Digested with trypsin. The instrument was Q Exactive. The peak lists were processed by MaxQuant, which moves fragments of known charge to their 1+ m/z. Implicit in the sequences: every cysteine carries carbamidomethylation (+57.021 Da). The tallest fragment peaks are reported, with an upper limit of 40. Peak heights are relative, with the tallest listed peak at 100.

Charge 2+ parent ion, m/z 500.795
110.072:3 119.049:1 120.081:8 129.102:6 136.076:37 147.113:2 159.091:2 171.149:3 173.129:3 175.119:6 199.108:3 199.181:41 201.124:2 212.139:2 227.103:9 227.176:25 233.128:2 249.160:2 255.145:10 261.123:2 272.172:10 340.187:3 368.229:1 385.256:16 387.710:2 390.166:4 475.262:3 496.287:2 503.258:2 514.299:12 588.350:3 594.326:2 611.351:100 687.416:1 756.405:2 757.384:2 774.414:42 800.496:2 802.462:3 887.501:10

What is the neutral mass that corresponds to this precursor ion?
999.575 Da, obtained as 2 × (m/z − 1.00728).

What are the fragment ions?
175.119: y1 +R
272.172: y2 +P
385.256: y3 +I
514.299: y4 +E
611.351: y5 +P
774.414: y6 +Y
387.710: y6++
887.501: y7 +L
227.176: b2 +IL
255.145: y2-NH3
368.229: y3-NH3
496.287: y4-H2O
594.326: y5-NH3
756.405: y6-H2O
757.384: y6-NH3
199.181: a2
199.108: int PE-CO
227.103: int PE
233.128: int YP-CO
261.123: int YP
340.187: int PEI
390.166: int YPE
136.076: Imm-Y

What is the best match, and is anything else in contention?
ILYPEIPR
Confidence in the match: very high

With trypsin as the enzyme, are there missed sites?
It has none.

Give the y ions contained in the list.
y1, y2, y3, y4, y5, y6 and y7.

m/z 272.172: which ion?
The signal at m/z 272.172 is annotated y2: the last 2 residues (PR), charge 1+.